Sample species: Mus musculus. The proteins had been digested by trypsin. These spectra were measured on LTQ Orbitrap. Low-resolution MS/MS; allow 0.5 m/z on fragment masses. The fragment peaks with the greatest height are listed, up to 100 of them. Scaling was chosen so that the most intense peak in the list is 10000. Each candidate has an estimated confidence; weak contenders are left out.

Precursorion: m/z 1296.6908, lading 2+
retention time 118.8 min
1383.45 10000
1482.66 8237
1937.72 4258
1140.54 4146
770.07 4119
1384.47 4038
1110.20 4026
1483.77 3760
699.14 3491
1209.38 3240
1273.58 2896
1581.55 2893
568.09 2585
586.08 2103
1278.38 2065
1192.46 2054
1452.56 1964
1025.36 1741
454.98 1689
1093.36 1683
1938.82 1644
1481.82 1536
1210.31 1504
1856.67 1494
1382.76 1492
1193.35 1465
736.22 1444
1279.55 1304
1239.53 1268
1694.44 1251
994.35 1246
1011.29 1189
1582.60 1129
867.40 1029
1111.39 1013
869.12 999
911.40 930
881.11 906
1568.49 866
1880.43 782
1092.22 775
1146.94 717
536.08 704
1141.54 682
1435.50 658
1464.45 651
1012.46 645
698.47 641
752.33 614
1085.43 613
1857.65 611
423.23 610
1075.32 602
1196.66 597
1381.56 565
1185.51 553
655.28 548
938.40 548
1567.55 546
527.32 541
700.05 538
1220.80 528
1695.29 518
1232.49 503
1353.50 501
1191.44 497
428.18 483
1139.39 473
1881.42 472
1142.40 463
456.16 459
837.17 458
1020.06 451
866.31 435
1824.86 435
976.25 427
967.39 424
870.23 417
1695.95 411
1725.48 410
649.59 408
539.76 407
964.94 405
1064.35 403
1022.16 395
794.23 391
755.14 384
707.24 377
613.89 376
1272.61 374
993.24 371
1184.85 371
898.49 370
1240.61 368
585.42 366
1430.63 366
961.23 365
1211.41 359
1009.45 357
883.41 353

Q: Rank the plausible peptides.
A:
* AEVQNLGGELVVSGVDSAMSLIQAAK[+6.0201] [0.99]

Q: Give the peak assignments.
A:
y4	423.23
y5	536.08
y7	736.22
y8	867.40
y9	938.40
y10	1025.36
y11	1140.54
y12	1239.53
y14	1383.45
y15	1482.66
y16	1581.55
y20	1937.72
y23 2+	1146.94
y24 2+	1196.66
b4	428.18
b6	655.28
b10	1011.29
b11	1110.20
b12	1209.38
b14	1353.50
b15	1452.56
b16	1567.55
b18	1725.48
b19	1856.67
y15-H2O	1464.45
b9-NH3	881.11
b10-H2O	993.24
b10-NH3	994.35
b11-H2O	1092.22
b11-NH3	1093.36
b12-H2O	1191.44
b12-NH3	1192.46
b15-NH3	1435.50
b13-H2O or y13-H2O	1278.38
b10 13C	1012.46
b11 13C	1111.39
y11 13C	1141.54
b12-NH3 13C	1193.35
b12 13C	1210.31
y12 13C	1240.61
y14 13C	1384.47
y15 13C	1483.77
y16 13C	1582.60
b19 13C	1857.65
y20 13C	1938.82

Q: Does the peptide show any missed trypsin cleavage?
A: No missed sites.

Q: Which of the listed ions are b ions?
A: b4, b6, b10, b11, b12, b14, b15, b16, b18 and b19.

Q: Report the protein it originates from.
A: Catenin alpha-1 (Ctnna1, P26231), residues 798 to 823.